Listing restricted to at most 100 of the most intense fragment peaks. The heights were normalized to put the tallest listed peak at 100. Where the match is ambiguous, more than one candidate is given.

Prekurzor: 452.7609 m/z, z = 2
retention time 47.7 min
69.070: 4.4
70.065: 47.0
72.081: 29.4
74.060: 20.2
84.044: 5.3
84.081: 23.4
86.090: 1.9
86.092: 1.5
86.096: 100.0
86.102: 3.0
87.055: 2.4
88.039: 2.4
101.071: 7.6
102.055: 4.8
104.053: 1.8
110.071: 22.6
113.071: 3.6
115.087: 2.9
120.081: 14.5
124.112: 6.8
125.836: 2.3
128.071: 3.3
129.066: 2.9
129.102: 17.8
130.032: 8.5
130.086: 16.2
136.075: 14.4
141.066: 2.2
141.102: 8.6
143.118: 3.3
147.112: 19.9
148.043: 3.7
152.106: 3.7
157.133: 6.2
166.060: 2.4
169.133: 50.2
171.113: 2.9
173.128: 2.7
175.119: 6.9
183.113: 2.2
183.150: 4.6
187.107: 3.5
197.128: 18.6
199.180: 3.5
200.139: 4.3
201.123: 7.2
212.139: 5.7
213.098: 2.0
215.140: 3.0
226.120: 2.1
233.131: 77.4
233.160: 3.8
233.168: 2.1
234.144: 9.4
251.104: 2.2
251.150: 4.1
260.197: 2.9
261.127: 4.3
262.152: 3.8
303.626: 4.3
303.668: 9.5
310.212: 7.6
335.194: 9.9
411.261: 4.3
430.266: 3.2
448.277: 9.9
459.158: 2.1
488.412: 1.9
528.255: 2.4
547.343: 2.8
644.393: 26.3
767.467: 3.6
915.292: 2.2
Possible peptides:
1. M[Oxidation]IPVLTSK (confidence 0.99)
Modified residues: oxidation on M1 | Calculated monoisotopic mass: 903.5099 Da | Precursor mass error: -3.0 ppm | Explained intensity: 61% | Source protein: Calcium-transporting ATPase type 2C member 1 (ATP2C1, P98194) | Position in protein: 17-24 | Organism: Homo sapiens | Measured neutral mass: 903.507 Da | Stretches of unproven order: M1-I2
Fragment annotation:
70.065	P immonium
72.081	V immonium
74.060	T immonium
84.081	K-NH3 immonium
86.096	L/I immonium
104.053	M immonium
129.102	y1-H2O+
130.086	y1-NH3+
147.112	y1+
197.128	b2-CH4SO+
215.140	internal LT
233.131	a2+
234.144	y2+
261.127	b2+
310.212	internal IPV
335.194	y3+
411.261	internal PVLT
430.266	y4-H2O+
448.277	y4+
547.343	y5+
644.393	y6+

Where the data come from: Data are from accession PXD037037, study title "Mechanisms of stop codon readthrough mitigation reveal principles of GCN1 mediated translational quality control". Species in the dataset: Caenorhabditis elegans and Homo sapiens. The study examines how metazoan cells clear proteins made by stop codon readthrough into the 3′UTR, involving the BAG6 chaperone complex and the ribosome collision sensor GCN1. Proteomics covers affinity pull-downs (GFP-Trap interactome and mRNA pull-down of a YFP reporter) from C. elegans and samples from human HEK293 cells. enzyme=trypsin. Instrument used: Q Exactive HF. Fragmentation used: HCD.